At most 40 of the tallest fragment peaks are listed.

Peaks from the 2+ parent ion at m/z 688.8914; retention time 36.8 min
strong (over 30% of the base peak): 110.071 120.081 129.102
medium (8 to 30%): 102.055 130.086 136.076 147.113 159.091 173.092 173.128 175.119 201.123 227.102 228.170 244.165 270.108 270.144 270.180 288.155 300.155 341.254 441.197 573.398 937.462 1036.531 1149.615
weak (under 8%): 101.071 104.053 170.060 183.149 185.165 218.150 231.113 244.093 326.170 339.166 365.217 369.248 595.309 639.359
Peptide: VKLVNEVTEFAK
Estimated probability: 0.99
Chemical formula: C63H105N15O19
Precursor error: -2.1 ppm
Intensity explained: 50%
Bond coverage: 8 of 11
Protein: Albumin (ALB, P02768)
Residues: 64-75
Peptide ends: one end was not made by the enzyme
Annotated peaks: 102.055: Imm-E; 120.081: Imm-F; 129.102: y1-18; 130.086: y1-17; 147.113: y1; 201.123: y2-17; 218.150: y2; 228.170: b2; 341.254: b3; 365.217: y3; 595.309: y5; 639.359: y11(2+); 937.462: y8; 1036.531: y9; 1149.615: y10

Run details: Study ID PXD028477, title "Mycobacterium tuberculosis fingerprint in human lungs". Species listed for the study: Homo sapiens and Mycobacterium tuberculosis H37Rv. Sample conditions: material: exhaled breath condensate; extract: total protein, trypsin digest. Digestion was done with trypsin. Run on Q Exactive HF-X.